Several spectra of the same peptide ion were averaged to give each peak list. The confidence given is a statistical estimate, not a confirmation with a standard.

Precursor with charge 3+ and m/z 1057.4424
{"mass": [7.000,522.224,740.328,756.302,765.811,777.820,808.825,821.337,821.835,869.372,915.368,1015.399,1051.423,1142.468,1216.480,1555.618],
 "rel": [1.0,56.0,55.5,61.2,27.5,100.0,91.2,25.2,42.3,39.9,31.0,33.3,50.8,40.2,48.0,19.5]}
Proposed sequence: SQASTSDEHEVEASASPDAESWEAFC[Carbamidomethyl]QSK
How sure: 0.60
Close rivals: another sequence or form - 0.40
Fragment matches: {"y4": 522.224, "y6": 740.328, "y7": 869.372, "y9": 1142.468, "y13²⁺": 777.820, "y14²⁺": 821.337, "b16²⁺": 808.825, "b15-H2O²⁺": 756.302, "precursor-H2O³⁺": 1051.423, "y14²⁺+i": 821.835}

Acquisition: The sample originates from Zea mays. The fragments were produced by CID.